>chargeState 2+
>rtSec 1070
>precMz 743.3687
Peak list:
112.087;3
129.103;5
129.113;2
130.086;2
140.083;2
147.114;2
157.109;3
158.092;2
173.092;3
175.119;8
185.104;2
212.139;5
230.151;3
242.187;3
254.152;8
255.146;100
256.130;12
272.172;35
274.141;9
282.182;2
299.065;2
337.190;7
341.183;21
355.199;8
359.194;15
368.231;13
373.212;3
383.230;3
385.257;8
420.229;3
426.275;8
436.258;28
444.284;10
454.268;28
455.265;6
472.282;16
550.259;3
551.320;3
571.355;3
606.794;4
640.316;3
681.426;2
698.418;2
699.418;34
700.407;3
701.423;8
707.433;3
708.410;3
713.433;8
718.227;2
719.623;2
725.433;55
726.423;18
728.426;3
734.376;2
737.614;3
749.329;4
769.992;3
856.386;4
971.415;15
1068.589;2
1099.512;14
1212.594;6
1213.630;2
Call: SSVLKDSEYGC[Carbamidomethyl]LK 0.99
Chemical formula: C63H104N16O23S
Monoisotopic mass: 1484.7181 Da
Mass error: +3.2 ppm
Explained intensity: 17%
Source protein: Endoribonuclease Dicer (DICER1, Q9UPY3)
Taxon: Homo sapiens
Observed mass: 1484.723 Da
Fragment assignments: y1-H2O+ (129.103); y1-NH3+ (130.086); y1+ (147.114); y2-H2O+ (242.187); b3-H2O+ (256.130); b3+ (274.141); b7++ (359.194); y3+ (420.229); y9++ (550.259); y10++ (606.794); y5+ (640.316); y7+ (856.386); y8+ (971.415); y9+ (1099.512); y10+ (1212.594)

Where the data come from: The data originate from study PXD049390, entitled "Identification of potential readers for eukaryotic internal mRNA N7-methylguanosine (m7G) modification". In terms of species, the sample is from Homo sapiens. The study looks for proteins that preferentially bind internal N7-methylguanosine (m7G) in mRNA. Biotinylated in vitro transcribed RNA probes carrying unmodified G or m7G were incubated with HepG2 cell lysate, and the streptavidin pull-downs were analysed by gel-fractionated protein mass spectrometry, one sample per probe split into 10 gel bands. Sample conditions: strain: HepG2; material: cell lysate; extract: biotinylated RNA probe streptavidin pull-down; fraction: gel band 01. The protease here was trypsin. Tandem mass spectra were obtained on Orbitrap Fusion Lumos.